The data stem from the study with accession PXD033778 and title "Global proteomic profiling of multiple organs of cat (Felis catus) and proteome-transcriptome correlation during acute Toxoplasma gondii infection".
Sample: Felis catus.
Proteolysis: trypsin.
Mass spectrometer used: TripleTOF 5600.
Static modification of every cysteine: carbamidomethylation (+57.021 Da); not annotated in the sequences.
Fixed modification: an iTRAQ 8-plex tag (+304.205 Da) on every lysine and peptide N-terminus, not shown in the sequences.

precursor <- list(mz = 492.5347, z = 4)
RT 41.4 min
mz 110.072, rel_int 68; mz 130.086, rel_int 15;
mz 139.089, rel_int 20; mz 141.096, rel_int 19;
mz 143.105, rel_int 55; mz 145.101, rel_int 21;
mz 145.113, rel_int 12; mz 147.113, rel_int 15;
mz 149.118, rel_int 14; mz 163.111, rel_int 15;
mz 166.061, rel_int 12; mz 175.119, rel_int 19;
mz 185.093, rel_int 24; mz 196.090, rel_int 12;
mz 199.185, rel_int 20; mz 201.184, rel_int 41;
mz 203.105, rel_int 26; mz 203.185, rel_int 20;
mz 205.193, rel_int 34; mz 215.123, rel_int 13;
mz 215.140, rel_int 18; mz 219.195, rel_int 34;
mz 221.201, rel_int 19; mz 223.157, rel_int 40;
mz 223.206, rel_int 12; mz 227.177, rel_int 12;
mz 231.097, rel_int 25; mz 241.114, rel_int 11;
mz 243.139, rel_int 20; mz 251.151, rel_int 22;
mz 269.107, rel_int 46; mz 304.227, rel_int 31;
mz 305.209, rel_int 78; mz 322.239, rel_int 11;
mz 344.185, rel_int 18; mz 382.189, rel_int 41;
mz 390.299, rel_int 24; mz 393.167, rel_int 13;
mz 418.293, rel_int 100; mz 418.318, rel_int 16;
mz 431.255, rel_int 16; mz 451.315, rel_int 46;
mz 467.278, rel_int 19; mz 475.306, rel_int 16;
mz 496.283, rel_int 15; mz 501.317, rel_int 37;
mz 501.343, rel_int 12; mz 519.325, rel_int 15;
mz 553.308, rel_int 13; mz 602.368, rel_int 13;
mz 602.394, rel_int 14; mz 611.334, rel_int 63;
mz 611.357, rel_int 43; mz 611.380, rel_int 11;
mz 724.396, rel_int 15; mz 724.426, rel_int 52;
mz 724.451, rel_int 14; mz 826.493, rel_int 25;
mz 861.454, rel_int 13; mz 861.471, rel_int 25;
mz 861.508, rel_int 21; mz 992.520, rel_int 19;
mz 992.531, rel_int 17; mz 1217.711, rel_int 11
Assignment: LTTELIMHICK, 0.99
Modified residues: only the fixed ones | Elemental formula: C73[13C]14H151N21[15N]2O23S2 | Monoisotopic mass: 1966.1205 Da | Bonds covered: 7 of 10 | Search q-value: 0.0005 | Species: Felis catus | Measured neutral mass: 1966.110 Da | Order not fixed by the main ion series: T2-L5
Matched peaks: immonium H = 110.07; cleaved tag = 305.21; int. IMH = 382.19; a1 = 390.30; b1 = 418.29; y4(2+) = 431.26; y1 = 451.32; b2-18 = 501.34; y6(2+) = 553.31; y2 = 611.36; y3 = 724.43; y4 = 861.51; y5 = 992.53